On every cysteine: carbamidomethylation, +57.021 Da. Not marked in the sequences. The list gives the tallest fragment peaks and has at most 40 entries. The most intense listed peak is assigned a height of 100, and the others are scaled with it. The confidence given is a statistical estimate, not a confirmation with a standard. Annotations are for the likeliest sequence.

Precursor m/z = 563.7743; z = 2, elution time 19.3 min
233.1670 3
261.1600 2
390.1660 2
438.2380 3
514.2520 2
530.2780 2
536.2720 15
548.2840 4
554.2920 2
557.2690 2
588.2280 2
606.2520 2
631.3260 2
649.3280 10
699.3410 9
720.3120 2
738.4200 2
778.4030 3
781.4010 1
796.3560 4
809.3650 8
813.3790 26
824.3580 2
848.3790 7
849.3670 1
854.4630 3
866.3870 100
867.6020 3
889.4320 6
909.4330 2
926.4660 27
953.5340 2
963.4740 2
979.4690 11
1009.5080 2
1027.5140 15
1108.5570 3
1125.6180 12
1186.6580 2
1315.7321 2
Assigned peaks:
  866.3870 b7
  979.4690 y8
  649.3280 y5
  809.3650 y6
  848.3790 b7-18
  548.2840 y4
  233.1670 a2
  261.1600 b2
  530.2780 y4-18
  631.3260 y5-18
Top hit: FIGCTWTNK, probability 0.99
Modified residues: only the fixed ones | Molecular formula: C51H75N13O14S | Calculated monoisotopic mass: 1125.5277 Da | Matched intensity: 48% | Bonds covered: 6 of 8
Likely also present: VTINYPYEK (2+), giving y4 536.2720, y5 699.3410, y6 813.3790, y7 926.4660, y8 1027.5140

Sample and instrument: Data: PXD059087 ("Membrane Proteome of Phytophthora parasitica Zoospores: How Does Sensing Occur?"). Sampled organism(s): Phytophthora nicotianae. Conditions of this sample: material: zoospore flagella membrane fraction; time: zoospore stage; medium: V8 liquid medium, then 2% water agar for 7 days, zoospores released in water; extract: membrane-enriched (Mem-PER), SDS-PAGE gel band in-gel tryptic digest. Proteolytic enzyme: trypsin. Data acquired on timsTOF Pro.